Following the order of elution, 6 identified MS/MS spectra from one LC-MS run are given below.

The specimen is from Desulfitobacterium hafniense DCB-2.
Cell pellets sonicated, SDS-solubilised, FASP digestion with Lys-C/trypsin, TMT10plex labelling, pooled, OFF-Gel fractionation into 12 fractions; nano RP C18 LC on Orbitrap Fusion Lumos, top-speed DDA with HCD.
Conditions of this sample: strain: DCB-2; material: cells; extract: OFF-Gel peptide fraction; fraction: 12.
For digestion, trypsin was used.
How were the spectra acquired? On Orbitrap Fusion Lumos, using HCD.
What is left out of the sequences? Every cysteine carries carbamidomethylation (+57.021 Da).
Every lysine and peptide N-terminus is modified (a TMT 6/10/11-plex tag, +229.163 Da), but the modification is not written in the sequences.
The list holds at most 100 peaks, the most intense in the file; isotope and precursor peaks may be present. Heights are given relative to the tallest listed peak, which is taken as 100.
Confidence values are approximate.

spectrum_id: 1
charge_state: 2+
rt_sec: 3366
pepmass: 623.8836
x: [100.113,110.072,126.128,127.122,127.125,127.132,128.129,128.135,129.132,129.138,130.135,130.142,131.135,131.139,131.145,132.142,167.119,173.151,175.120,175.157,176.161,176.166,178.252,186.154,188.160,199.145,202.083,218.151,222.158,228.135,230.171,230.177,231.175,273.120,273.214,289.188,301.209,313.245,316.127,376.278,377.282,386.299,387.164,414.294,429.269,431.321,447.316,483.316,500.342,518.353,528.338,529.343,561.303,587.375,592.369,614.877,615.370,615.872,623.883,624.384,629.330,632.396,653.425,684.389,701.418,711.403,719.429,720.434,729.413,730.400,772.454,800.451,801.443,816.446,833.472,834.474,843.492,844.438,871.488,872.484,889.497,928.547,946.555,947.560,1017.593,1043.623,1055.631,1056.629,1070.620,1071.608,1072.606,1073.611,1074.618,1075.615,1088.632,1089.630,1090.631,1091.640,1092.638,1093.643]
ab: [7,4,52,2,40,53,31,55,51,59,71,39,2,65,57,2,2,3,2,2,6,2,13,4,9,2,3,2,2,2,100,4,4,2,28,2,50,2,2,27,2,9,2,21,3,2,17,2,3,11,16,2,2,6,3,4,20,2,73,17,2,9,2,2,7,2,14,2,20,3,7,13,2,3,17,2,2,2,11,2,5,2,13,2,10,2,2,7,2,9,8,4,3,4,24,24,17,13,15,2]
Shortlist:
1. AINSNAAK [0.99]
Fragment assignments: 230.171 -> tag ion | 623.883 -> p(2+) | 130.135 -> reporter | 131.139 -> reporter | 129.138 -> reporter | 131.145 -> reporter | 128.135 -> reporter | 127.132 -> reporter | 126.128 -> reporter | 129.132 -> reporter | 301.209 -> b1 | 127.125 -> reporter | 130.142 -> reporter | 128.129 -> reporter | 273.214 -> a1 | 376.278 -> y1 | 414.294 -> b2 | 615.370 -> b4 | 729.413 -> b5 | 624.384 -> p(2+) 13C | 447.316 -> y2 | 833.472 -> y6 | 528.338 -> b3 | 719.429 -> y5 | 800.451 -> b6 | 946.555 -> y7 | 518.353 -> y3 | 871.488 -> b7 | 632.396 -> y4 | 386.299 -> a2 | 701.418 -> y5-H2O | 772.454 -> a6 | 587.375 -> a4 | 231.175 -> tag ion 13C | 614.877 -> p-H2O(2+) | 816.446 -> y6-NH3 | 202.083 -> int(NS) | 500.342 -> a3 | 872.484 -> b7 13C | 834.474 -> y6 13C | 711.403 -> b5-H2O | 377.282 -> y1 13C | 228.135 -> int(IN) | 131.135 -> reporter | 387.164 -> int(NSNA) | 947.560 -> y7 13C | 316.127 -> int(NSN) | 127.122 -> reporter | 132.142 -> reporter 13C | 273.120 -> int(SNA) | 843.492 -> a7 | 529.343 -> b3 13C | 720.434 -> y5 13C | 928.547 -> y7-H2O

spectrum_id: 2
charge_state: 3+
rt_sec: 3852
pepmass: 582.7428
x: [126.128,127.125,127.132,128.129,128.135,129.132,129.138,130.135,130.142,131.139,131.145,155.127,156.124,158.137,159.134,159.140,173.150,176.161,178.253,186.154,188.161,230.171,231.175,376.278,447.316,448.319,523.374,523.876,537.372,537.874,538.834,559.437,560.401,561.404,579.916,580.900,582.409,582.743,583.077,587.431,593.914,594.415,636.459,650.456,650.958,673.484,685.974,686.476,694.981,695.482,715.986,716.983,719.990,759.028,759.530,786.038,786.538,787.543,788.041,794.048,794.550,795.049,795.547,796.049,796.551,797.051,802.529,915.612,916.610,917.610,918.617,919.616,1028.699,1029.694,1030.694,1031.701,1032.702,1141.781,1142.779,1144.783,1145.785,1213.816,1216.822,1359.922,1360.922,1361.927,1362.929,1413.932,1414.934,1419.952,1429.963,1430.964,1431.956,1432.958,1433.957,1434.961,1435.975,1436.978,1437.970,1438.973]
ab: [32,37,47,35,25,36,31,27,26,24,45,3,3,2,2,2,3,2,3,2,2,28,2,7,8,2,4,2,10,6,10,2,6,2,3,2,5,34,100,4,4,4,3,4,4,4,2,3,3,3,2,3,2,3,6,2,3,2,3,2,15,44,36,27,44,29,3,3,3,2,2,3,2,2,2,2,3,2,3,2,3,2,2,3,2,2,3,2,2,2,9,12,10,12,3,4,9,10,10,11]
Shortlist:
1. KKEIIAK [0.90]
Fragment assignments: 127.132 -> reporter | 131.145 -> reporter | 127.125 -> reporter | 129.132 -> reporter | 128.129 -> reporter | 582.743 -> p(3+) | 126.128 -> reporter | 129.138 -> reporter | 230.171 -> tag ion | 130.135 -> reporter | 130.142 -> reporter | 128.135 -> reporter | 131.139 -> reporter | 537.372 -> b3(2+) | 447.316 -> y2 | 376.278 -> y1 | 537.874 -> b3(2+) 13C | 560.401 -> y3 | 593.914 -> b4(2+) | 650.456 -> b5(2+) | 673.484 -> y4 | 650.958 -> b5(2+) 13C | 594.415 -> b4(2+) 13C | 587.431 -> b1 | 802.529 -> y5 | 686.476 -> b6(2+) 13C | 1142.779 -> y6-H2O 13C | 231.175 -> tag ion 13C | 561.404 -> y3 13C | 1141.781 -> y6-H2O | 685.974 -> b6(2+) | 448.319 -> y2 13C | 559.437 -> a1

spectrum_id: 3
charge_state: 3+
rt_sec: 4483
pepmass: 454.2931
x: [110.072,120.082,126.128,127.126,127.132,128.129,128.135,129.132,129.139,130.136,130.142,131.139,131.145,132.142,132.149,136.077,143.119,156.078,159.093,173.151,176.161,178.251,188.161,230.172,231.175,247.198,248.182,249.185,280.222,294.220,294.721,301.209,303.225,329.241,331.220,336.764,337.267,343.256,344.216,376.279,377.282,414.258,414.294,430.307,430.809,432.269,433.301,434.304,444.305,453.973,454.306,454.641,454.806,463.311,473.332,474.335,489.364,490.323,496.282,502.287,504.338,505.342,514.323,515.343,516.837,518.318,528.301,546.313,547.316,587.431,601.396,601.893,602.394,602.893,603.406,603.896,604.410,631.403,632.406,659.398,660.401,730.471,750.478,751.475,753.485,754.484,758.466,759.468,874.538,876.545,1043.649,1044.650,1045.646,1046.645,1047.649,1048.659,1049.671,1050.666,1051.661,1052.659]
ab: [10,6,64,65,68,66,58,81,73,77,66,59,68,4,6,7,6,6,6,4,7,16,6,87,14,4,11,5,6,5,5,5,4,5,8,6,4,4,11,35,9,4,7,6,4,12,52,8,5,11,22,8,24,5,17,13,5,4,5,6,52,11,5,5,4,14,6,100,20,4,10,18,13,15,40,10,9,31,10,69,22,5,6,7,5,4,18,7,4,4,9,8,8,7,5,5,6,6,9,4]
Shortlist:
1. TTNLVVAGK [0.99]
Fragment assignments: 546.313 -> b3 | 230.172 -> tag ion | 129.132 -> reporter | 130.136 -> reporter | 129.139 -> reporter | 659.398 -> b4 | 131.145 -> reporter | 127.132 -> reporter | 128.129 -> reporter | 130.142 -> reporter | 127.126 -> reporter | 126.128 -> reporter | 131.139 -> reporter | 128.135 -> reporter | 504.338 -> y3 | 433.301 -> y2 | 603.406 -> y4 | 376.279 -> y1 | 631.403 -> a4 | 660.401 -> b4 13C | 547.316 -> b3 13C | 758.466 -> b5 | 518.318 -> a3 | 231.175 -> tag ion 13C | 432.269 -> b2 | 505.342 -> y3 13C | 632.406 -> a4 13C | 604.410 -> y4 13C | 377.282 -> y1 13C | 434.304 -> y2 13C | 331.220 -> b1 | 759.468 -> b5 13C | 132.149 -> reporter 13C | 528.301 -> b3-H2O | 730.471 -> a5 | 132.142 -> reporter 13C | 414.258 -> b2-H2O | 303.225 -> a1

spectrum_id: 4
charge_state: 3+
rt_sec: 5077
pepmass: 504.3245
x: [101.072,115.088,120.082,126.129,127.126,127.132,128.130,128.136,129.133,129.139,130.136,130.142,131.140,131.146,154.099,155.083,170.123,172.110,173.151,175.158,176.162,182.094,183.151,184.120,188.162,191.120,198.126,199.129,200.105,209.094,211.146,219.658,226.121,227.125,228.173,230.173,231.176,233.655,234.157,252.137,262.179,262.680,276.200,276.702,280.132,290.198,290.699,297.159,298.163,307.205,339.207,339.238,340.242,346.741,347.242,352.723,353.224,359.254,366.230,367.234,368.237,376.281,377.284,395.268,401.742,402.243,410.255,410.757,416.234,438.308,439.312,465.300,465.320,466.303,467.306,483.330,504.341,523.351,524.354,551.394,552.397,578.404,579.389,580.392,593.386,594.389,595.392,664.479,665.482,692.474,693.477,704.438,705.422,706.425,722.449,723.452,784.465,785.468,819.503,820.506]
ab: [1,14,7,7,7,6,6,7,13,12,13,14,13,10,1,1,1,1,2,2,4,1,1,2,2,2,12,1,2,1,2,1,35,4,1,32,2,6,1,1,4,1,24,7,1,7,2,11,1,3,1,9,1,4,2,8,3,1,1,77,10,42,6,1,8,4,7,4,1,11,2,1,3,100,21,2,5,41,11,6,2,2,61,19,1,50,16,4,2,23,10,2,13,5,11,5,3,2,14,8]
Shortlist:
1. HVILPQAFK [0.99]
Fragment assignments: 466.303 -> b2 | 367.234 -> b1 | 579.389 -> b3 | 594.389 -> y3 | 376.281 -> y1 | 523.351 -> y2 | 226.121 -> int(PQ) | 230.173 -> tag ion | 692.474 -> b4 | 467.306 -> b2 13C | 580.392 -> b3 13C | 595.392 -> y3 13C | 819.503 -> y5 | 130.142 -> reporter | 130.136 -> reporter | 129.133 -> reporter | 131.140 -> reporter | 705.422 -> y4-NH3 | 129.139 -> reporter | 198.126 -> int(PQ-CO) | 297.159 -> int(PQA) | 722.449 -> y4 | 524.354 -> y2 13C | 438.308 -> a2 | 693.477 -> b4 13C | 368.237 -> b1 13C | 131.146 -> reporter | 339.238 -> a1 | 401.742 -> y5-NH3(2+) | 820.506 -> y5 13C | 128.136 -> reporter | 120.082 -> immonium F | 290.198 -> b3(2+) | 126.129 -> reporter | 127.126 -> reporter | 410.255 -> y5(2+) | 128.130 -> reporter | 233.655 -> b2(2+) | 127.132 -> reporter | 377.284 -> y1 13C | 551.394 -> a3 | 706.425 -> y4-NH3 13C | 723.452 -> y4 13C | 402.243 -> y5-NH3(2+) 13C | 262.179 -> y2(2+) | 410.757 -> y5(2+) 13C | 664.479 -> a4 | 346.741 -> b4(2+) | 227.125 -> int(PQ) 13C | 290.699 -> b3(2+) 13C | 184.120 -> b1(2+) | 231.176 -> tag ion 13C | 439.312 -> a2 13C | 211.146 -> int(LP) | 200.105 -> int(QA) | 704.438 -> y4-H2O | 552.397 -> a3 13C | 347.242 -> b4(2+) 13C | 665.482 -> a4 13C | 298.163 -> int(PQA) 13C | 172.110 -> int(QA-CO) | 101.072 -> immonium Q | 183.151 -> int(LP-CO) | 234.157 -> b2(2+) 13C | 339.207 -> int(LPQ) | 395.268 -> b5(2+) | 262.680 -> y2(2+) 13C | 199.129 -> int(PQ-CO) 13C | 340.242 -> a1 13C | 359.254 -> y1-NH3

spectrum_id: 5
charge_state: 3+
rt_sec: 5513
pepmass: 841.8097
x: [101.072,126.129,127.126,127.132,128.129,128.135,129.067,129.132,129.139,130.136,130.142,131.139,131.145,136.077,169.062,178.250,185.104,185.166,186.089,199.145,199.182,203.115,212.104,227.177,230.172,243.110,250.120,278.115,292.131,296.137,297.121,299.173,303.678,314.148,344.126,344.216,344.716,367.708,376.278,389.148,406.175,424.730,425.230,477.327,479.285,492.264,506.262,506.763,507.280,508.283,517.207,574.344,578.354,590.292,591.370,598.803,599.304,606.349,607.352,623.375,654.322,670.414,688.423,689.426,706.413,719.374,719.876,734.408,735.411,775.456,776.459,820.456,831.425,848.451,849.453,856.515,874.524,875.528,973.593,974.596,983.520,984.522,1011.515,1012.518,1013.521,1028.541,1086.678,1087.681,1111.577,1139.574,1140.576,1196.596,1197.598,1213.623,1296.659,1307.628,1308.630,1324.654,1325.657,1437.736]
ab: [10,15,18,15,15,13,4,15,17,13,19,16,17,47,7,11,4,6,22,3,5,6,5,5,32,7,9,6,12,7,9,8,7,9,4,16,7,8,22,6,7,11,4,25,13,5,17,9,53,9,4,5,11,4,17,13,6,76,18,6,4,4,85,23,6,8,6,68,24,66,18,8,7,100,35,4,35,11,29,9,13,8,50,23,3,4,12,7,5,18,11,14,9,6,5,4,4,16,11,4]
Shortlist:
1. NYVQNYQGQLIVVSPNTK [0.99]
Fragment assignments: 848.451 -> b5 | 688.423 -> y4 | 606.349 -> b3 | 734.408 -> b4 | 775.456 -> y5 | 507.280 -> b2 | 1011.515 -> b6 | 136.077 -> immonium Y | 874.524 -> y6 | 849.453 -> b5 13C | 230.172 -> tag ion | 973.593 -> y7 | 477.327 -> y2 | 735.411 -> b4 13C | 1012.518 -> b6 13C | 689.426 -> y4 13C | 376.278 -> y1 | 186.089 -> int(QG) | 130.142 -> reporter | 776.459 -> y5 13C | 607.352 -> b3 13C | 127.126 -> reporter | 1139.574 -> b7 | 591.370 -> y3 | 129.139 -> reporter | 131.145 -> reporter | 1324.654 -> b9 | 344.216 -> b1 | 131.139 -> reporter | 127.132 -> reporter | 126.129 -> reporter | 129.132 -> reporter | 128.129 -> reporter | 1196.596 -> b8 | 128.135 -> reporter | 130.136 -> reporter | 479.285 -> a2 | 983.520 -> a6 | 1086.678 -> y8 | 292.131 -> int(YQ) | 578.354 -> a3 | 875.528 -> y6 13C | 1325.657 -> b9 13C | 1140.576 -> b7 13C | 101.072 -> immonium Q | 1197.598 -> b8 13C | 974.596 -> y7 13C | 314.148 -> int(QGQ) | 508.283 -> b2 13C | 250.120 -> int(NY-CO) | 984.522 -> a6 13C | 299.173 -> int(GQL) | 820.456 -> a5 | 406.175 -> int(QNY) | 831.425 -> b5-NH3 | 243.110 -> int(QN) | 1087.681 -> y8 13C | 706.413 -> a4 | 278.115 -> int(NY) | 574.344 -> y3-NH3 | 1296.659 -> a9 | 199.182 -> int(LI-CO) | 227.177 -> int(LI) | 212.104 -> int(PN) | 1111.577 -> a7 | 1307.628 -> b9-NH3 | 1437.736 -> b10 | 1308.630 -> b9-NH3 13C | 856.515 -> y6-H2O | 670.414 -> y4-H2O | 199.145 -> int(VV) | 1013.521 -> b6 13C2

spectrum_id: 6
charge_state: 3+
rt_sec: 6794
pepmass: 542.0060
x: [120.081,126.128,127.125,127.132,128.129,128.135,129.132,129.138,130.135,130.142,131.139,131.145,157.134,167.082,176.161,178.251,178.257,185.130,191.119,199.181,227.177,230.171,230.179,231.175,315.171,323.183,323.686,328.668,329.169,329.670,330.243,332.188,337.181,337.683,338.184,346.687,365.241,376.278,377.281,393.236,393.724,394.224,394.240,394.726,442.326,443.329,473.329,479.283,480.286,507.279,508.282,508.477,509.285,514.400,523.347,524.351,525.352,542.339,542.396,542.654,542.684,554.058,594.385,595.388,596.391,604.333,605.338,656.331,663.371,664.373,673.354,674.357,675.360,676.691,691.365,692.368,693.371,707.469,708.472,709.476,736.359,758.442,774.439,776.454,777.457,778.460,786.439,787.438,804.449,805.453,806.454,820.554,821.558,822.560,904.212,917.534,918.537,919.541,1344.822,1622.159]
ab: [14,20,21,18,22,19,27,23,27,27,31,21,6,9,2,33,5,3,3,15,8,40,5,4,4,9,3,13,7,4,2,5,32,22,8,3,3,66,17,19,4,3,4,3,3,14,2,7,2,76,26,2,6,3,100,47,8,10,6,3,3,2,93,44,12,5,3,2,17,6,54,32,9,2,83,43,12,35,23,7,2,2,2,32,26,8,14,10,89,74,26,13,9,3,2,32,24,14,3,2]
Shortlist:
1. YNPSIILAFK [0.99]
Fragment assignments: 523.347 -> y2 | 594.385 -> y3 | 804.449 -> b5 | 691.365 -> b4 | 507.279 -> b2 | 805.453 -> b5 13C | 376.278 -> y1 | 673.354 -> b4-H2O | 524.351 -> int(PSIIL) | 595.388 -> int(PSIILA) | 692.368 -> b4 13C | 230.171 -> tag ion | 707.469 -> y4 | 674.357 -> b4-H2O 13C | 917.534 -> b6 | 776.454 -> a5 | 131.139 -> reporter | 129.132 -> reporter | 130.142 -> reporter | 130.135 -> reporter | 508.282 -> b2 13C | 777.457 -> a5 13C | 806.454 -> b5 13C2 | 918.537 -> b6 13C | 708.472 -> y4 13C | 129.138 -> reporter | 128.129 -> reporter | 127.125 -> reporter | 131.145 -> reporter | 126.128 -> reporter | 393.236 -> b1 | 128.135 -> reporter | 127.132 -> reporter | 663.371 -> a4 | 377.281 -> y1 13C | 199.181 -> int(II-CO) | 786.439 -> b5-H2O | 120.081 -> immonium F | 919.541 -> b6 13C2 | 820.554 -> y5 | 693.371 -> b4 13C2 | 596.391 -> int(PSIILA) 13C | 787.438 -> b5-H2O 13C | 675.360 -> b4-H2O 13C2 | 821.558 -> y5 13C | 227.177 -> int(II) | 525.352 -> int(PSIIL) 13C | 778.460 -> a5 13C2 | 709.476 -> y4 13C2 | 479.283 -> a2 | 664.373 -> a4 13C | 157.134 -> int(LA-CO) | 509.285 -> b2 13C2 | 604.333 -> b3 | 231.175 -> tag ion 13C | 394.240 -> b1 13C | 185.130 -> int(LA) | 365.241 -> a1 | 605.338 -> b3 13C | 822.560 -> y5 13C2 | 480.286 -> a2 13C